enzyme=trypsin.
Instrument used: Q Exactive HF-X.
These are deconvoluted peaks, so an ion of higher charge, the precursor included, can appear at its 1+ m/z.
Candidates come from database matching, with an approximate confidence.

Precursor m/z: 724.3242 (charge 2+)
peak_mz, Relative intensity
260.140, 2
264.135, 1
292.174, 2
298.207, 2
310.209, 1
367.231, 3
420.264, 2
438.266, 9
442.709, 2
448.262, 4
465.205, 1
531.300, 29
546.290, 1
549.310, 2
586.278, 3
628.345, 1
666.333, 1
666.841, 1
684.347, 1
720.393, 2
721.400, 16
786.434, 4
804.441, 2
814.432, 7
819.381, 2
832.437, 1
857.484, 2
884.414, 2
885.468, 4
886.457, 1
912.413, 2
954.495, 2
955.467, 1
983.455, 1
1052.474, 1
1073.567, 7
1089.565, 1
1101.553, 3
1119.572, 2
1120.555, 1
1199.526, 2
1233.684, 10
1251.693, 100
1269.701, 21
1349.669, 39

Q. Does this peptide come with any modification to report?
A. Yes, the peptide is modified: a heavy SILAC label on R1, phosphorylation on T5, phosphorylation on S9 and a SILAC label on K11.

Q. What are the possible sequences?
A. R[+6.0201]EGVT[+79.9663]PWAS[+79.9663]FK[+4.0251] (almost certain)

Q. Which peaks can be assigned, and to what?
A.
* 298.207 = y2 +FK[+4.0251]
* 465.205 = y3 +S[+79.9663]
* 819.381 = y6 +PWA
* 292.174 = b2 +R[+6.0201]E
* 448.262 = b4 +GV
* 912.413 = b7 +T[+79.9663]PW
* 983.455 = b8 +A
* 367.231 = y3-H3PO4
* 438.266 = y4-H3PO4
* 721.400 = y6-H3PO4
* 531.300 = b5-H3PO4
* 628.345 = b6-H3PO4
* 814.432 = b7-H3PO4
* 885.468 = b8-H3PO4
* 1052.474 = b9-H3PO4
* 1199.526 = b10-H3PO4
* 884.414 = a7